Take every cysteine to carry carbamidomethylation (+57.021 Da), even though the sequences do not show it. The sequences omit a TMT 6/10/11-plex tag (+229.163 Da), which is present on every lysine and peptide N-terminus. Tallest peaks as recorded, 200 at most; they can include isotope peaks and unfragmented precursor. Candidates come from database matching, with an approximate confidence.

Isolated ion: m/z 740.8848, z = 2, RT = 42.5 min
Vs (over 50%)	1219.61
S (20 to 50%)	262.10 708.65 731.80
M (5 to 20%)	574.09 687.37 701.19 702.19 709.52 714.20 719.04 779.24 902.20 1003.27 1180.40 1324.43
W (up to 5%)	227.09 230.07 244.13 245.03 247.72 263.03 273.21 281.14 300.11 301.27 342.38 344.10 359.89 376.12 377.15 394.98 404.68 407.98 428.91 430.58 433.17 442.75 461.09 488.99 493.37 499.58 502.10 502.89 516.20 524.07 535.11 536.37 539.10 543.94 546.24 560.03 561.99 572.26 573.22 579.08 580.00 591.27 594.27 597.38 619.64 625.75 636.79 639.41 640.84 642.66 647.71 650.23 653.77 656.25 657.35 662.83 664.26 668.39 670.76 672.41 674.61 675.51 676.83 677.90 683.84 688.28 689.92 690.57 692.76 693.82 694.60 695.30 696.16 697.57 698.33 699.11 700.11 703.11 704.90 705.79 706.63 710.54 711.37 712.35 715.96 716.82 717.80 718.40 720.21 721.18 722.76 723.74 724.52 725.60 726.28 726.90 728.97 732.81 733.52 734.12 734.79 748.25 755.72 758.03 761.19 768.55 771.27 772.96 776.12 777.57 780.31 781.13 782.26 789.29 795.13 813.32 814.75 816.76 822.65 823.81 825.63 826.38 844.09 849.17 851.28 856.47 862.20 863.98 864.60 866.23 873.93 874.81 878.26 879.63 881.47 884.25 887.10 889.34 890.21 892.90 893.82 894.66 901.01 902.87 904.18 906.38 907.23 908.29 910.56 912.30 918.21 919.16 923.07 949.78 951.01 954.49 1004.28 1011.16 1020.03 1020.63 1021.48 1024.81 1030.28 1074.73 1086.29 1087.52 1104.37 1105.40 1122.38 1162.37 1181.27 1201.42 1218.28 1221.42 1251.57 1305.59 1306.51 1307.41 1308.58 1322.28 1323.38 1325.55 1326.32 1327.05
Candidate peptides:
  ACLQSLTTDSR [99%]
Chemical formula: C57[13C]4H106N17[15N]O22S; Precursor error: -0.3 ppm; Matched intensity: 44%; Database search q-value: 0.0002; From protein: Zinc finger E-box-binding homeobox 2 (Zeb2, Q9R0G7); Position in protein: 538-548; Protein's organism: Mus musculus; Precursor neutral mass: 1479.755 Da
Fragment matches:
mz,ion
1219.61,b9
262.10,y2
731.80,parent-H2O^2
902.20,b6
1180.40,y10
702.19,b4
574.09,b3
779.24,y7
789.29,b5
1306.51,b10
907.23,y8
1201.42,b9-H2O
546.24,a3
1104.37,b8
579.08,y5
245.03,y2-NH3
780.31,y7 isotope
1181.27,y10 isotope
580.00,y5 isotope
908.29,y8 isotope
1307.41,b10 isotope
1105.40,b8 isotope
703.11,b4 isotope

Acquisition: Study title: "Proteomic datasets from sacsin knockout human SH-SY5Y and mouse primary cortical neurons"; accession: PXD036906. Organism of origin: Mus musculus. enzyme=trypsin. MS2 fragmentation method: CID. The fragment scans are low resolution (about ±0.5 m/z).